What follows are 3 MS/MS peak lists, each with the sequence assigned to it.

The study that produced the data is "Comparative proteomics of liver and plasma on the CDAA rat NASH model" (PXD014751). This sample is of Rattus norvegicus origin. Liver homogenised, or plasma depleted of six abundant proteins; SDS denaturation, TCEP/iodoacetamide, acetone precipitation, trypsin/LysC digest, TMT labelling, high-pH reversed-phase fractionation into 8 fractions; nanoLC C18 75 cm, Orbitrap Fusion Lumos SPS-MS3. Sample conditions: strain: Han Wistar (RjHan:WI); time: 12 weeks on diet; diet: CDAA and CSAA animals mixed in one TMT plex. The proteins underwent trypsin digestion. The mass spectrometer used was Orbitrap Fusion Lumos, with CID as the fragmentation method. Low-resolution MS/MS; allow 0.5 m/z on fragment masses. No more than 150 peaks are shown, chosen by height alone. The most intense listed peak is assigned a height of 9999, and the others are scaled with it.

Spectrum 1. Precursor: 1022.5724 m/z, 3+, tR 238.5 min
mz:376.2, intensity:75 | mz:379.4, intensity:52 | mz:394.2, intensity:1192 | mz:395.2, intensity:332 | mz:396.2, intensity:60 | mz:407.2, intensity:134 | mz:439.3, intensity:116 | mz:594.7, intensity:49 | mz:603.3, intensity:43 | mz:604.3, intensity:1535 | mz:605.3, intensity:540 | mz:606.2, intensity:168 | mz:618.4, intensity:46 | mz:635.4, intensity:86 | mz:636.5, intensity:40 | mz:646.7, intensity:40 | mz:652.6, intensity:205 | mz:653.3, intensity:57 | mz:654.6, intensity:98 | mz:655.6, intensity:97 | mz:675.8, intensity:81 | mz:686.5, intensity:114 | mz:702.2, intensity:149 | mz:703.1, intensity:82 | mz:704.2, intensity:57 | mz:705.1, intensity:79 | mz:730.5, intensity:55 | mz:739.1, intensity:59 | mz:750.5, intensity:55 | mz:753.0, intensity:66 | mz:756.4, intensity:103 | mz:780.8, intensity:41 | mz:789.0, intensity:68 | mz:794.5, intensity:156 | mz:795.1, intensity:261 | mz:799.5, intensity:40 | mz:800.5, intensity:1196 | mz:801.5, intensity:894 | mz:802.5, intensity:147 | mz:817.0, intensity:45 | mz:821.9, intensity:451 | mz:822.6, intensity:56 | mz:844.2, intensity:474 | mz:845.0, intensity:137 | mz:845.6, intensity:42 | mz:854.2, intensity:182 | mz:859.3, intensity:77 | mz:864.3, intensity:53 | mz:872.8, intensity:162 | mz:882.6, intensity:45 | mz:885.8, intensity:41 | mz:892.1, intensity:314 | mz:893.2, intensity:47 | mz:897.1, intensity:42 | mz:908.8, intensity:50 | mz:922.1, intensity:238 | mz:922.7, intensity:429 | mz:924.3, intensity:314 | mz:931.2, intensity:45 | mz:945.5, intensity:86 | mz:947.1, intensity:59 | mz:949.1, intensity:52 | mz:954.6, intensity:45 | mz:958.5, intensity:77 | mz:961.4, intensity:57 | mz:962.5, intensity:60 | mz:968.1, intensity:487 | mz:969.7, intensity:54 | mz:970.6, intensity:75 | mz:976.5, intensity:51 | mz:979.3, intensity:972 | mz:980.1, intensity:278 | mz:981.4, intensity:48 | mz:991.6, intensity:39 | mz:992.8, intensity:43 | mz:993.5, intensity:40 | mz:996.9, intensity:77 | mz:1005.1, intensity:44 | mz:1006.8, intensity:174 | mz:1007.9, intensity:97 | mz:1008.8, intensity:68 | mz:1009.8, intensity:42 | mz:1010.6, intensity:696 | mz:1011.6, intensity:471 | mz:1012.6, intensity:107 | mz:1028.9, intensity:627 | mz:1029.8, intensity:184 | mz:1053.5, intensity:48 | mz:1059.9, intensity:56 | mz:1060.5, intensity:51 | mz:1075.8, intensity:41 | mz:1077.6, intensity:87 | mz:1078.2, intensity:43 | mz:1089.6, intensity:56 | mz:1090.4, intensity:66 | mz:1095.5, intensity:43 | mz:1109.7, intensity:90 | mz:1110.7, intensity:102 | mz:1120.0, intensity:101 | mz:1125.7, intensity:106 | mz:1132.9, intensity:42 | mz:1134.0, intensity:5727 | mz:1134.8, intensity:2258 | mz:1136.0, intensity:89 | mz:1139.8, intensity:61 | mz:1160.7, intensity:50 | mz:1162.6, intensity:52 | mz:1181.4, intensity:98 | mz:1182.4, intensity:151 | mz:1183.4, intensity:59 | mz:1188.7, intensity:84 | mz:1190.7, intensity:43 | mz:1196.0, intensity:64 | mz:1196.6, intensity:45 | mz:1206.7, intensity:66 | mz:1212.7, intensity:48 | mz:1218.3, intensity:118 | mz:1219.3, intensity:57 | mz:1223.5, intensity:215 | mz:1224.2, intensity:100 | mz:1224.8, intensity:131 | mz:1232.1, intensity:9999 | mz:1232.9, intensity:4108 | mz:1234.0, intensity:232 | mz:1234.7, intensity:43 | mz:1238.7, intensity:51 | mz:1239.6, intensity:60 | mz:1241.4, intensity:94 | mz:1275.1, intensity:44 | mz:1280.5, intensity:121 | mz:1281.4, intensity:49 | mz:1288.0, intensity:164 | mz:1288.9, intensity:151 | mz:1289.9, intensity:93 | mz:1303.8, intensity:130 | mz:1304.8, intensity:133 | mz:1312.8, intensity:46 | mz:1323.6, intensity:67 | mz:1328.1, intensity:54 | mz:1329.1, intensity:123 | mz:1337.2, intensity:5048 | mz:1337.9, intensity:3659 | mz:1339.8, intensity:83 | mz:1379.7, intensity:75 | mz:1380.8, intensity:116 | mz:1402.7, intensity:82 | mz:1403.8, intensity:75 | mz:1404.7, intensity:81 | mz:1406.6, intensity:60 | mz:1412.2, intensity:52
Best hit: [TMT6plex]-K[TMT6plex]YAHMVDVGQVGVNVPIPVPLPMF
Reliability: 99%
Not ruled out: none
PTMs: a TMT 6/10/11-plex tag on the N-terminus and a TMT 6/10/11-plex tag on K1
Chemical formula: C138[13C]8H231N31[15N]2O34S2
Peak identities:
394.2 → y3
604.3 → y5
800.5 → y7
1010.6 → y9
652.6 → b7^2
844.2 → b11^2
922.1 → b13^2
979.3 → b14^2
1028.9 → b15^2
1134.0 → b17^2
1232.1 → b19^2
1337.2 → b21^2
395.2 → y3 iso1
605.3 → y5 iso1
1011.6 → y9 iso1

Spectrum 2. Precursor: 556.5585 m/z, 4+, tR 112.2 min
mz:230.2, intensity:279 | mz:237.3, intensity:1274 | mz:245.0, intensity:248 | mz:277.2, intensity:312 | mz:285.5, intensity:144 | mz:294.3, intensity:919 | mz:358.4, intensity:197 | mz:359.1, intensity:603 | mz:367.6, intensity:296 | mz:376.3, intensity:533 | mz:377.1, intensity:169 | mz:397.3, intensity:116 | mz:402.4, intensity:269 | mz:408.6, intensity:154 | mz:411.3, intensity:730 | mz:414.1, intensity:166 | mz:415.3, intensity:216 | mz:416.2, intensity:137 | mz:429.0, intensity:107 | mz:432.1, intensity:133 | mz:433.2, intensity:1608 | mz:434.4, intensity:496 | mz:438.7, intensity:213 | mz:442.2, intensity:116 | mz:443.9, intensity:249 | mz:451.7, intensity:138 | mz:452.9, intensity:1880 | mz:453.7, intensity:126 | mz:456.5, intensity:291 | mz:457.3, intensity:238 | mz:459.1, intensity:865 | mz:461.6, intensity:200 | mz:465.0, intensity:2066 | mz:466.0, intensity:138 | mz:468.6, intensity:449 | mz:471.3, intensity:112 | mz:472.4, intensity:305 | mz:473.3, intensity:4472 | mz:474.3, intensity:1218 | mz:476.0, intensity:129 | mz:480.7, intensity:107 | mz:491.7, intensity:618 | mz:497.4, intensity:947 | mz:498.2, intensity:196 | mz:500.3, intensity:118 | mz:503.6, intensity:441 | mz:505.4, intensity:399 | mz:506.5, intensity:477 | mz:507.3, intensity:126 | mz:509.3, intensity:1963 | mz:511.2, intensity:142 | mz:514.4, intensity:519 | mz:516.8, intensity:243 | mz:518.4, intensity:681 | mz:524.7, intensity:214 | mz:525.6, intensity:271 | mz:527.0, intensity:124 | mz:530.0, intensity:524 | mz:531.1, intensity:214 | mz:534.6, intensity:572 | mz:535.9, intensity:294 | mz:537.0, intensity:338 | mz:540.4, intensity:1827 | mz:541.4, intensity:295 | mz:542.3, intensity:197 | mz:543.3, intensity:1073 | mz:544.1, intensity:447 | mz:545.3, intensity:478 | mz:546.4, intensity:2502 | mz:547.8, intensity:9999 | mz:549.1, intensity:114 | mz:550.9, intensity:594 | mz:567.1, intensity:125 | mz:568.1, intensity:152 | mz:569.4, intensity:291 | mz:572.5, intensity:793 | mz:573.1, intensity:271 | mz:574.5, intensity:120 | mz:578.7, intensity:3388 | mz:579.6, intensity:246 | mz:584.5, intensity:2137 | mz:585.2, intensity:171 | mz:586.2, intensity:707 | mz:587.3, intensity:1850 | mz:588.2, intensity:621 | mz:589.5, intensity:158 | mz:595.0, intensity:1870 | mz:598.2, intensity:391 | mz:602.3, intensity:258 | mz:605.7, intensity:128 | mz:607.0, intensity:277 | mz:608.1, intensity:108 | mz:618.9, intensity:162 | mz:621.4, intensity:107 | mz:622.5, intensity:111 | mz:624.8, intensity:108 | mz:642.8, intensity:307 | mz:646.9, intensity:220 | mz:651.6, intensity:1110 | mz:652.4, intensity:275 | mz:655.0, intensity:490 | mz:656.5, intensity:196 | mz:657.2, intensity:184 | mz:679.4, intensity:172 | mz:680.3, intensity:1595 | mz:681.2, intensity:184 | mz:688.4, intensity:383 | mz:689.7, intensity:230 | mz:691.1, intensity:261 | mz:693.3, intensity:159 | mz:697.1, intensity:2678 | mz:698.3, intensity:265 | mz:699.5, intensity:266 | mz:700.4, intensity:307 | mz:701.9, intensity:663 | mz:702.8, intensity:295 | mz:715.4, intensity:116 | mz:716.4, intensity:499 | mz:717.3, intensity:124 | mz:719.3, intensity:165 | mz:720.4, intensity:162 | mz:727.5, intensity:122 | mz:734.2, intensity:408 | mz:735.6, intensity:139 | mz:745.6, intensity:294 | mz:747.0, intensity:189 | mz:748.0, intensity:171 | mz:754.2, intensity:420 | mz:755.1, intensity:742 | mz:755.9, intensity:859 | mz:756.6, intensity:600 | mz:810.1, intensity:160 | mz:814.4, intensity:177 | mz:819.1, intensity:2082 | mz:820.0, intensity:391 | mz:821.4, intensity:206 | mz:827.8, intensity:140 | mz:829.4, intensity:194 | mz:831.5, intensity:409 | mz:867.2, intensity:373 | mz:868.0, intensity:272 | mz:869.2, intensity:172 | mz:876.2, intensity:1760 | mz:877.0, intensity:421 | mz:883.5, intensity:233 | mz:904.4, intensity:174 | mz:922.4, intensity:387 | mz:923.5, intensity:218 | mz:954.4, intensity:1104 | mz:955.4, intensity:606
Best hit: [TMT6plex]-FGANDSTLK[TMT6plex]DENPK[TMT6plex]
Reliability: 99%
Not ruled out: none
PTMs: a TMT 6/10/11-plex tag on the N-terminus, a TMT 6/10/11-plex tag on K9 and a TMT 6/10/11-plex tag on K14
Chemical formula: C89[13C]12H162N21[15N]3O31
Peak identities:
376.3 → y1
473.3 → y2
237.3 → y2^2
587.3 → y3
294.3 → y3^2
831.5 → y5
595.0 → y6^2
651.6 → y7^2
497.4 → y9^3
505.4 → b3
821.4 → b6
922.4 → b7
697.1 → b9^2
819.1 → b11^2
876.2 → b12^2
452.9 → b7-H2O^2
509.3 → b8-H2O^2
377.1 → y1 iso1
474.3 → y2 iso1
588.2 → y3 iso1
923.5 → b7 iso1

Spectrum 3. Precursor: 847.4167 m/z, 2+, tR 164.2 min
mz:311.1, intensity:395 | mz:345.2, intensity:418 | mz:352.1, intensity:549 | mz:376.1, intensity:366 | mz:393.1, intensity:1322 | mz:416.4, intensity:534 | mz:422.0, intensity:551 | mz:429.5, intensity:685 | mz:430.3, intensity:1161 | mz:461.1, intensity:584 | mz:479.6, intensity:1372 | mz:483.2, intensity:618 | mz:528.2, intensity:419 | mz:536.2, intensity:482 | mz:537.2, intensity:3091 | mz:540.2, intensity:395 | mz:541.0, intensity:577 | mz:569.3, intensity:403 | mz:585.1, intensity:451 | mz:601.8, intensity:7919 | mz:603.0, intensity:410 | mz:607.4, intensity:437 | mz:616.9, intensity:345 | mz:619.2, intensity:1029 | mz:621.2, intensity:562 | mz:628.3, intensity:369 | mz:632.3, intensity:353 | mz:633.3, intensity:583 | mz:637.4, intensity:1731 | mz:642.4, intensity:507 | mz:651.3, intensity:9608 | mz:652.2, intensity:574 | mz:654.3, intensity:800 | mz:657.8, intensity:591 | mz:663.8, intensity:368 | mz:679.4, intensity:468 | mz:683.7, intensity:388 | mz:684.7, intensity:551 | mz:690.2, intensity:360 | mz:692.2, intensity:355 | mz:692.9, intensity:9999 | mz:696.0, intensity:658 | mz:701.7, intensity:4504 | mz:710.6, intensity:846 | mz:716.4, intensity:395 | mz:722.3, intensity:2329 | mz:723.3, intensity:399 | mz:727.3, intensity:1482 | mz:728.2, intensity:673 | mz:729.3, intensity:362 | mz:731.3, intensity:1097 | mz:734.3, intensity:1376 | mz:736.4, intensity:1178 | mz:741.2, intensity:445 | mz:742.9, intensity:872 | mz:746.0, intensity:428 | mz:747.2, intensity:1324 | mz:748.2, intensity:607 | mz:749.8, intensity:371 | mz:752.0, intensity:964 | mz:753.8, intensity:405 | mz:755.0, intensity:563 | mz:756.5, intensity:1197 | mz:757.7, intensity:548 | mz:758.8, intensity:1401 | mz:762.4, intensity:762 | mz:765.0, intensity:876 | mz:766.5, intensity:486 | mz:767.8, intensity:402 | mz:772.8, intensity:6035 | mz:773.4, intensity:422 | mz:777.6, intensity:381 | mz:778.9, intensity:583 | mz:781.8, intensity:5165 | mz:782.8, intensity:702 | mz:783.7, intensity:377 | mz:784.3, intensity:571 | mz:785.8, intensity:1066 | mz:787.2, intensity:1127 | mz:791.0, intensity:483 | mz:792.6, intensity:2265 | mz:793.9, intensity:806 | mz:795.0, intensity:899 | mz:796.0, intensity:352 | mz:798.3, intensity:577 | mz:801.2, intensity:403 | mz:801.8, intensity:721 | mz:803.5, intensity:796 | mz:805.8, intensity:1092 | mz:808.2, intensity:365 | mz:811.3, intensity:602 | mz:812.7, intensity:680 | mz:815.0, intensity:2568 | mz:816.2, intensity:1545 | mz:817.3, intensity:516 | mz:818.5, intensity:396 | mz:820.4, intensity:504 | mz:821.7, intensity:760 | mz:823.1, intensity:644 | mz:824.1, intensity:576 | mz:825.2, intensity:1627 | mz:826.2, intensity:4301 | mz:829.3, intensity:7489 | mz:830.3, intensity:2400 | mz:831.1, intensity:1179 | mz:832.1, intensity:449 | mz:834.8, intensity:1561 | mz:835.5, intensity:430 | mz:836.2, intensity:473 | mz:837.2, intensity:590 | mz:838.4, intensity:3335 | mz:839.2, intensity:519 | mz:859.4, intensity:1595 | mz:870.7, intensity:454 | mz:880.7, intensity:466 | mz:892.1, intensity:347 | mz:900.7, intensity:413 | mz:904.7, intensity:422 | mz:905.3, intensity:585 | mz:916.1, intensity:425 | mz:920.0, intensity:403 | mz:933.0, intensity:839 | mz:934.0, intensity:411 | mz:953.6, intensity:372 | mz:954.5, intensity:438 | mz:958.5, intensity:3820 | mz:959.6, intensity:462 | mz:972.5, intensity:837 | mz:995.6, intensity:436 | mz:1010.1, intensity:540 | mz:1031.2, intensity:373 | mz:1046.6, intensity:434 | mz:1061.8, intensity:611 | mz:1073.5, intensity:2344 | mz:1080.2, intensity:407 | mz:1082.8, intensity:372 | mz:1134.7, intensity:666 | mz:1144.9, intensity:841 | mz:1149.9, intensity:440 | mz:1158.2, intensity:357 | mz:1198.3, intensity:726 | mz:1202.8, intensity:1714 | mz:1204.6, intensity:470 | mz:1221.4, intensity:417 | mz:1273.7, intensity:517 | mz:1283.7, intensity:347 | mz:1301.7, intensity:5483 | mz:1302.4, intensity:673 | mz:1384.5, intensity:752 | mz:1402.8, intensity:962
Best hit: [TMT6plex]-TLYDHVDEVTC[Carbamidomethyl]L
Reliability: 99%
Not ruled out: none
PTMs: a TMT 6/10/11-plex tag on the N-terminus and carbamidomethylation on C11
Chemical formula: C71[13C]4H117N16[15N]O25S
Peak identities:
393.1 → y3
621.2 → y5
736.4 → y6
972.5 → y8
607.4 → b3
722.3 → b4
859.4 → b5
958.5 → b6
1073.5 → b7
537.2 → b7^2
1202.8 → b8
601.8 → b8^2
1301.7 → b9
651.3 → b9^2
1402.8 → b10
701.7 → b10^2
781.8 → b11^2
954.5 → y8-H2O
838.4 → parent-H2O^2
723.3 → b4 iso1
959.6 → b6 iso1